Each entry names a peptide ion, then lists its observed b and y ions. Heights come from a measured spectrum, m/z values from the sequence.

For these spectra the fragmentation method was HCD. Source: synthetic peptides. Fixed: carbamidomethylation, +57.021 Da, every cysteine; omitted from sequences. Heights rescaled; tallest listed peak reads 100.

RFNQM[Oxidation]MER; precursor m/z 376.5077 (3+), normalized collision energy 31
175.12, int 100 = y1
304.16, int 11 = y2
418.22, int 35 = b3
435.20, int 50 = y3
546.28, int 13 = b4

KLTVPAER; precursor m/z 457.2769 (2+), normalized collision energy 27
175.12, int 13 = y1
236.63, int 1 = y4 2+
242.19, int 15 = b2
270.18, int 1 = b5 2+
286.16, int 2 = y5 2+
304.16, int 1 = y2
343.23, int 3 = b3
370.22, int 12 = b7 2+
375.20, int 1 = y3
393.23, int 1 = y7 2+
442.30, int 10 = b4
472.25, int 59 = y4
571.32, int 71 = y5
610.39, int 1 = b6
672.37, int 100 = y6
739.43, int 1 = b7
785.45, int 54 = y7

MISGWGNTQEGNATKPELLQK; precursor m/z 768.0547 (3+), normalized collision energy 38
147.11, int 25 = y1
245.13, int 40 = b2
275.17, int 28 = y2
332.16, int 9 = b3
388.26, int 20 = y3
501.34, int 18 = y4
575.26, int 5 = b5
727.43, int 100 = y6
778.92, int 6 = y14 2+
835.94, int 4 = y15 2+
855.53, int 18 = y7
864.45, int 5 = y16 2+
956.58, int 12 = y8
1027.61, int 9 = y9
1198.68, int 22 = y11
1327.72, int 14 = y12
1455.78, int 4 = y13

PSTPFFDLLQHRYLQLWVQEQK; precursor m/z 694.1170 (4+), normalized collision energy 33
147.11, int 25 = y1
185.09, int 48 = b2
266.64, int 3 = y4 2+
275.17, int 32 = y2
286.14, int 26 = b3
316.17, int 4 = y5 2+
404.21, int 19 = y3
409.21, int 7 = y6 2+
480.59, int 4 = b12 3+
530.26, int 18 = b5
532.27, int 47 = y4
534.94, int 5 = b13 3+
615.32, int 22 = b15 3+
631.34, int 72 = y5
642.32, int 3 = b11 2+
653.02, int 12 = b16 3+
661.37, int 10 = y15 3+
677.33, int 6 = b6
699.71, int 4 = y16 3+
715.04, int 4 = b17 3+
745.91, int 14 = y11 2+
748.74, int 9 = y17 3+
792.36, int 35 = b7
797.76, int 11 = y18 3+
801.91, int 5 = b13 2+
814.44, int 53 = y12 2+
817.42, int 58 = y6
830.11, int 100 = y19 3+
858.45, int 17 = b14 2+
863.79, int 21 = y20 3+
878.47, int 55 = y13 2+
892.80, int 7 = y21 3+
905.44, int 15 = b8
922.48, int 25 = b15 2+
930.50, int 36 = y7
935.01, int 34 = y14 2+
979.02, int 26 = b16 2+
991.55, int 15 = y15 2+
1049.07, int 19 = y16 2+
1058.56, int 9 = y8
1122.60, int 34 = y17 2+
1196.13, int 15 = y18 2+
1244.66, int 11 = y19 2+

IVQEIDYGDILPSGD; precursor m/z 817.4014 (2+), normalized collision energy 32
134.04, int 3 = y1
191.07, int 3 = y2
213.16, int 2 = b2
278.10, int 15 = y3
341.22, int 7 = b3
375.15, int 100 = y4
470.26, int 15 = b4
488.24, int 10 = y5
583.34, int 6 = b5
698.37, int 7 = b6
861.44, int 4 = b7
918.46, int 2 = b8
1033.48, int 9 = b9
1146.57, int 2 = b10

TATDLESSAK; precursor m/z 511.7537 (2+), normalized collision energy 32
147.11, int 12 = y1
173.09, int 56 = b2
218.15, int 5 = y2
274.14, int 4 = b3
305.18, int 7 = y3
392.21, int 17 = y4
425.71, int 7 = y8 2+
502.25, int 4 = b5
521.26, int 23 = y5
634.34, int 36 = y6
749.37, int 33 = y7
850.42, int 100 = y8
921.45, int 10 = y9

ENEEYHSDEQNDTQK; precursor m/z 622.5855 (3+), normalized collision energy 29
147.11, int 23 = y1
244.09, int 16 = b2
376.22, int 31 = y3
491.25, int 35 = y4
601.26, int 43 = y10 2+
605.29, int 100 = y5
682.79, int 96 = y11 2+
733.35, int 18 = y6
747.31, int 67 = y12 2+
811.83, int 90 = y13 2+
862.39, int 20 = y7
868.85, int 43 = y14 2+
1064.45, int 32 = y9